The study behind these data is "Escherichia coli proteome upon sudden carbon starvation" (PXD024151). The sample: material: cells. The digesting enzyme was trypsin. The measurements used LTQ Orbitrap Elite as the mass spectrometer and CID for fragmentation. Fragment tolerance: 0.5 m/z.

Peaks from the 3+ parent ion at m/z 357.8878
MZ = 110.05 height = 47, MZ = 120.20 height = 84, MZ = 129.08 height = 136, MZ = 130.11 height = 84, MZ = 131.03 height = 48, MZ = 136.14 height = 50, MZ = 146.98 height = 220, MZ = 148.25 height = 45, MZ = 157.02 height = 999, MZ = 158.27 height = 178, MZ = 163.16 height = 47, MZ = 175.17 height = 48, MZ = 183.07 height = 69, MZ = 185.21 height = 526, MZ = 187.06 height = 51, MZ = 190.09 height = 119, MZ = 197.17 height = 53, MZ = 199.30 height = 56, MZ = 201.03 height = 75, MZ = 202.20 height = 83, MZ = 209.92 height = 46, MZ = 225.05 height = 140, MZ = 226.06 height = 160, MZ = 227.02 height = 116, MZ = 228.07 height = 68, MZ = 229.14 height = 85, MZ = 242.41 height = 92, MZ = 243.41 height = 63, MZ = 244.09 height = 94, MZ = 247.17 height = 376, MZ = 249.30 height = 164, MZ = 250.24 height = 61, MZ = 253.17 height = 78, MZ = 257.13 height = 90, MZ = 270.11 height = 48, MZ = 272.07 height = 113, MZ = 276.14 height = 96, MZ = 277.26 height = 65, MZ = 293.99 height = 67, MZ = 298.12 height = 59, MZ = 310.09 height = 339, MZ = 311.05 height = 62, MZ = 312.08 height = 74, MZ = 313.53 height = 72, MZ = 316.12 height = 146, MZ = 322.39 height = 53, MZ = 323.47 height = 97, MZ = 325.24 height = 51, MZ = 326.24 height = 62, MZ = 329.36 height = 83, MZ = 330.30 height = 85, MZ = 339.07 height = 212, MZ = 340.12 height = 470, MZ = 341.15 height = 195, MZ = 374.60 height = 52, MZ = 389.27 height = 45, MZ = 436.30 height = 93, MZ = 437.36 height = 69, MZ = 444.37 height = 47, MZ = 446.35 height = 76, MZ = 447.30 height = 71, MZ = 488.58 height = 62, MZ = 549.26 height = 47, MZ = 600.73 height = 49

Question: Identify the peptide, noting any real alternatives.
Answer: ALLKEAGLEK (almost certain)

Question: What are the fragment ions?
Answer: 129.08 y1-H2O; 146.98 y1; 157.02 a2; 185.21 b2; 276.14 y2; 298.12 b3; 389.27 y3; 444.37 y8 2+; 446.35 y4

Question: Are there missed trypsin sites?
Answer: 1: after K4.